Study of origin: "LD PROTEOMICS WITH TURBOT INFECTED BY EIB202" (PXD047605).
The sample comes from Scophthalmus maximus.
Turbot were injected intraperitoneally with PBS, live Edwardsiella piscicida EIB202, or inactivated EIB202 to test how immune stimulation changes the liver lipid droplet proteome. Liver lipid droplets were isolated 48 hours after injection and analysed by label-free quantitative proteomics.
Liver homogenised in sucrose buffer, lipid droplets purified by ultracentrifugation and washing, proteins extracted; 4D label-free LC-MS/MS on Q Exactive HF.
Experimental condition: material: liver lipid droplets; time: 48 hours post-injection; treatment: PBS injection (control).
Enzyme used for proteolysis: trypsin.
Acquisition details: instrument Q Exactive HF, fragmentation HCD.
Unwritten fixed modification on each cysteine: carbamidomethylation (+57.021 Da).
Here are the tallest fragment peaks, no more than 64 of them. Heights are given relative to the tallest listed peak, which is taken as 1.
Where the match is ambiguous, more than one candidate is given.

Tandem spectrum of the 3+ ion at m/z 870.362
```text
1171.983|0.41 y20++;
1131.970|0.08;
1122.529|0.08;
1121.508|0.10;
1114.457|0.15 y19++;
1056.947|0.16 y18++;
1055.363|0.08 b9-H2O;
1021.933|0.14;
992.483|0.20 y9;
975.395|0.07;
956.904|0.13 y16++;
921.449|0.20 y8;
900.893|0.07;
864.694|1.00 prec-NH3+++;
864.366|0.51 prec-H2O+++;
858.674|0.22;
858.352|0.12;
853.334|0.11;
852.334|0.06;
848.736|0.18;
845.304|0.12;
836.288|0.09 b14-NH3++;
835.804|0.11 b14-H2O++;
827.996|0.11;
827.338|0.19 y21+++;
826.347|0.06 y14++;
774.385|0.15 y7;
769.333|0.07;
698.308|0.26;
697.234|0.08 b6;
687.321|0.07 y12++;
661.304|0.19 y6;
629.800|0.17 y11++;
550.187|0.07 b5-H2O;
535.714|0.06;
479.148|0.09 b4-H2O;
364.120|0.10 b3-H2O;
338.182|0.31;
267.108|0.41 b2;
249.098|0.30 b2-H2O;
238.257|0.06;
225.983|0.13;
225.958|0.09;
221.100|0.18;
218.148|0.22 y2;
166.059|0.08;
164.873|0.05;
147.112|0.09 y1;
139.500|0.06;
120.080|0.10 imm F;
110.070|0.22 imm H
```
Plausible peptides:
1. EHDDAENFDYDHEAFLGQEEAK (prob. 90%)
Modified residues: none
Chemical formula: C112H153N29O44
Calculated mass: 2608.0626 Da
Intensity explained: 66%
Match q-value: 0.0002
Protein: Calumenin b (calub, A0A2U9BW86)
Residues: 38-59
Neutral mass: 2608.064 Da
Order not fixed by the main ion series: A5-E6, N7-F8, D9-Y10, H12-E13, G17-E20